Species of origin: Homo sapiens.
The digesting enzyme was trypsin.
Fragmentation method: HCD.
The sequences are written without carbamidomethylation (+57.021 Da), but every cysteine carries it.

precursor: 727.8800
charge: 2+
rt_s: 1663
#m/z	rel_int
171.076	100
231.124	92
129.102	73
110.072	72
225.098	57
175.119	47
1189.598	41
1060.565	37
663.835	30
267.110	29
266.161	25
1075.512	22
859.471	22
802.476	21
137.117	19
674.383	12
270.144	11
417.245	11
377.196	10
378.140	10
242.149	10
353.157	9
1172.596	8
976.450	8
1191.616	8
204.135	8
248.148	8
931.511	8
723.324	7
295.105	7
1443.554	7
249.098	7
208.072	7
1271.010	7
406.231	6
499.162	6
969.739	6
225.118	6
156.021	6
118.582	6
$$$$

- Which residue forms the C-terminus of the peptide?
  R, arginine.

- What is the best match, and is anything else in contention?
  1) KHEEEKKELER: very high, 99%

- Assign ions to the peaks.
  110.072 immonium H, 175.119 y(1), 248.148 b(2)-H2O, 266.161 b(2), 377.196 b(3)-H2O, 417.245 y(3), 663.835 y(10)++, 674.383 y(5), 802.476 y(6), 931.511 y(7), 1060.565 y(8), 1189.598 y(9)